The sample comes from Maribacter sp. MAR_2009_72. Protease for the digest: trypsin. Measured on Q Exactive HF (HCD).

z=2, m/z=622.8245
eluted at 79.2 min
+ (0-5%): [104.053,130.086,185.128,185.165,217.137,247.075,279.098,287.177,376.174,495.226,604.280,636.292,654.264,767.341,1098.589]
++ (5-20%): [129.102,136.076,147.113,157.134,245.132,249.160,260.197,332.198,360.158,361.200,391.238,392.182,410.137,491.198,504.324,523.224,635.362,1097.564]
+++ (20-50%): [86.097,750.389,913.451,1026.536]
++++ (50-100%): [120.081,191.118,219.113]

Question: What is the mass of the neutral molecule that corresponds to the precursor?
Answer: The value is 1243.634 Da, the product of (m/z − 1.00728) and 2.

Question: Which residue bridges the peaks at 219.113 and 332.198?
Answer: For a gap of 113.085, the match is leucine or isoleucine (L/I), with residue mass 113.084.

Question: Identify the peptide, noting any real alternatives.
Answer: FALYDMIMLK
Match probability: 99%
Other contenders: nothing close

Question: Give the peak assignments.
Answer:
ion	m/z
imm(L/I)	86.097
imm(M)	104.053
imm(F)	120.081
y1-H2O	129.102
y1-NH3	130.086
imm(Y)	136.076
y1	147.113
internal-AL-CO	157.134
internal-AL	185.128
a2	191.118
internal-MI-CO	217.137
b2	219.113
internal-MI	245.132
internal-DM	247.075
y2	260.197
internal-YD	279.098
b3	332.198
internal-DMI	360.158
internal-MIM	376.174
y3	391.238
internal-LYD	392.182
internal-YDM	410.137
internal-DMIM	491.198
y4	504.324
internal-LYDM	523.224
y5	635.362
y6	750.389
y7	913.451
y8	1026.536
y9	1097.564

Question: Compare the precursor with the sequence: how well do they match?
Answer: The deviation from the calculated m/z of 622.8245 is 0.0 ppm.

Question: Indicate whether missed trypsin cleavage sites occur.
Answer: None were missed.

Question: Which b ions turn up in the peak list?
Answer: b2 and b3.

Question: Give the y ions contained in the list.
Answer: y1, y2, y3, y4, y5, y6, y7, y8 and y9.